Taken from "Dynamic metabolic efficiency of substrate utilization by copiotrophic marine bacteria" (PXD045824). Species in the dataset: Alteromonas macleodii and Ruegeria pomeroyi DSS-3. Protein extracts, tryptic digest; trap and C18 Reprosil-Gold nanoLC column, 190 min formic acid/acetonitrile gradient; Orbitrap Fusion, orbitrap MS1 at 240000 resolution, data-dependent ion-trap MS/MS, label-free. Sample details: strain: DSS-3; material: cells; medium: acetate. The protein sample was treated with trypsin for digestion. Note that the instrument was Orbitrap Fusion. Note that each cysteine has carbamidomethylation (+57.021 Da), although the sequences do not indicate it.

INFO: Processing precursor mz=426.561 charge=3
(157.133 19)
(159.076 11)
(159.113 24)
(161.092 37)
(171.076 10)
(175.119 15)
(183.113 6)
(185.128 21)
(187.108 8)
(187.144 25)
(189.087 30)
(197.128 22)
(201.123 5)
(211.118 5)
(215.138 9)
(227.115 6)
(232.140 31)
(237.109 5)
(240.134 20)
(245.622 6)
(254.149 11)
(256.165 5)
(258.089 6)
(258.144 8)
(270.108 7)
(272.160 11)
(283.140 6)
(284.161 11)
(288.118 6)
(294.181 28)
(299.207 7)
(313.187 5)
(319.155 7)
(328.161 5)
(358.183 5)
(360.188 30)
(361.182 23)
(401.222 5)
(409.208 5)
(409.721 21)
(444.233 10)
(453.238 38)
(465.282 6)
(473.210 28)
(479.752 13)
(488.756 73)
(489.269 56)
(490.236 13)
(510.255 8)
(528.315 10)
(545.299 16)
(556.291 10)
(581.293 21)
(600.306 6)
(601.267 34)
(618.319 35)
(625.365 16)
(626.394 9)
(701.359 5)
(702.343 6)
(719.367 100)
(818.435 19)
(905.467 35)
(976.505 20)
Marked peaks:
175.119 → y1
232.140 → y2
361.182 → y3
618.319 → y5
719.367 → y6
360.188 → y6 2+
818.435 → y7
409.721 → y7 2+
905.467 → y8
453.238 → y8 2+
976.505 → y9
488.756 → y9 2+
545.299 → y10 2+
189.087 → b2
600.306 → y5-H2O
701.359 → y6-H2O
702.343 → y6-NH3
444.233 → y8-H2O 2+
479.752 → y9-H2O 2+
171.076 → b2-H2O
284.161 → b3-H2O
161.092 → a2
157.133 → int IA-CO
159.076 → int AS
159.113 → int SV-CO
183.113 → int VT-H2O
185.128 → int IA
187.108 → int SV
187.144 → int TI-CO
197.128 → int TI-H2O
201.123 → int VT
215.138 → int TI
240.134 → int EK-H2O
254.149 → int IAS-H2O
258.144 → int EK
272.160 → int IAS
Likeliest peptide: STIASVTEKEGR
Confidence in the match: 99%
Modifications: none | Elemental formula: C52H92N16O21 | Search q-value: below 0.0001 | From protein: FAS1-like dehydratase domain-containing protein (SPO1598, Q5LT16) | Position in protein: 105-116 | Protein's organism: Ruegeria pomeroyi | Neutral mass: 1276.661 Da | Order not shown by the fragments: S1-T2, E8-K9
Apparently also in the isolation window: SRNDQVATDFK, 3+, precursor 427.55. Ions: y2 294.181, b3 358.183, y3 409.208, b4 473.210, y4 510.255, y5 581.293, b5 601.267